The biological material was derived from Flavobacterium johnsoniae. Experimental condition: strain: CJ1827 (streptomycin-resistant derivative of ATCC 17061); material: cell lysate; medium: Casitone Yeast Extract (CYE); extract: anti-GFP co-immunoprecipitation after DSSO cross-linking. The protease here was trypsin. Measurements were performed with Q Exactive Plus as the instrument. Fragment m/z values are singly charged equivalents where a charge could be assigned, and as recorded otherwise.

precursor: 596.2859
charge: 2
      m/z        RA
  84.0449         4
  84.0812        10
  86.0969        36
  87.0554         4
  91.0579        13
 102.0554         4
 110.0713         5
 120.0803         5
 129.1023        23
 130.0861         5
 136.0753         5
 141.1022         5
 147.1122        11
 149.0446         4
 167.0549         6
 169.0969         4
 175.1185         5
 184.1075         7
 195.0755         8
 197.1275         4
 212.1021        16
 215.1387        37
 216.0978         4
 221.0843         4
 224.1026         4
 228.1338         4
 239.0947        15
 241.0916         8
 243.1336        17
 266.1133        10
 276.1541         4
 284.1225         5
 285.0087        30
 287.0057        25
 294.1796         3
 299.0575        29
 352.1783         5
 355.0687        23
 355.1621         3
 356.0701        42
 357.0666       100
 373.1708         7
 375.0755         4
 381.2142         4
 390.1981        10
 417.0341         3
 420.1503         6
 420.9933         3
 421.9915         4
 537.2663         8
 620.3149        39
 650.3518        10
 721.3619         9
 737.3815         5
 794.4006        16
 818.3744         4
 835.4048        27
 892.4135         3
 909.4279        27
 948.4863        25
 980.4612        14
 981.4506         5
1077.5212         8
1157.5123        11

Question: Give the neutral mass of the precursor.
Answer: Multiplying (m/z − 1.00728) by 2 gives a neutral mass of 1190.557 Da.

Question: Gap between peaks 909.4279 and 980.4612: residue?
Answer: Gap: 71.0333 | Match: alanine (A) | Residue mass: 71.0371

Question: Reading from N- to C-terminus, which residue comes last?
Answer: Lysine (K)

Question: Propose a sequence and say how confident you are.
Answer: NPADGSLFNEK
Confidence in the match: 0.99

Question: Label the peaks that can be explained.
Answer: 84.0449: immonium E-H2O; 84.0812: immonium K-NH3; 86.0969: immonium L/I; 87.0554: a1; 102.0554: immonium E; 120.0803: immonium F; 129.1023: y1-H2O; 130.0861: y1-NH3; 147.1122: y1; 184.1075: a2; 195.0755: b2-NH3; 212.1021: b2; 266.1133: b3-NH3; 276.1541: y2; 284.1225: int. PAD; 373.1708: y3-NH3; 390.1981: y3; 537.2663: y4; 650.3518: y5; 737.3815: y6; 794.4006: y7; 909.4279: y8; 980.4612: y9; 1077.5212: y10

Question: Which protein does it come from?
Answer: Outer membrane protein OmpA (SAMN05444388_104100, A0A1M6V6X6), residues 201 to 211.

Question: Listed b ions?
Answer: b2.

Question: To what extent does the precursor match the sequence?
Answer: From the calculated m/z, 596.2857, an error of +0.4 ppm follows.

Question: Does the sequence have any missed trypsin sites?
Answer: It has none.